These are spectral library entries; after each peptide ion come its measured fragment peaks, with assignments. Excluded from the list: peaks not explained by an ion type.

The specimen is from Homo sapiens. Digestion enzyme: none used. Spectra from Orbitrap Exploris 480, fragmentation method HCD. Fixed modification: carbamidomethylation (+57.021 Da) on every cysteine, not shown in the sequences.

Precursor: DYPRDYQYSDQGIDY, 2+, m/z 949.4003
136.076   100% [immonium Y]
143.118   17% [internal GI-CO]
171.113   18% [internal GI]
182.081   22% [y1]
186.088   8% [internal QG]
203.067   11% [internal SD]
229.119   12% [internal ID]
244.094   19% [internal DQ]
251.103   59% [a2]
279.098   20% [b2]
286.141   16% [internal GID]
297.109   60% [y2]
299.172   8% [internal QGI]
301.114   16% [internal DQG]
331.125   11% [internal SDQ]
414.196   12% [internal DQGI]
532.251   11% [b4]
551.229   11% [b8 2+]
647.280   9% [b5]
660.309   12% [internal PRDYQ]
744.807   47% [b12 2+]
810.344   18% [b6]
823.373   15% [internal PRDYQY]
910.412   13% [a7]
938.398   54% [b7]
1073.467   30% [a8]
1101.462   50% [b8]
1160.504   8% [a9]
1188.500   39% [b9]
1303.520   56% [b10]
1431.593   23% [b11]
1488.605   54% [b12]
1573.694   18% [a13]
1601.684   8% [b13]
Estimated probability: 99%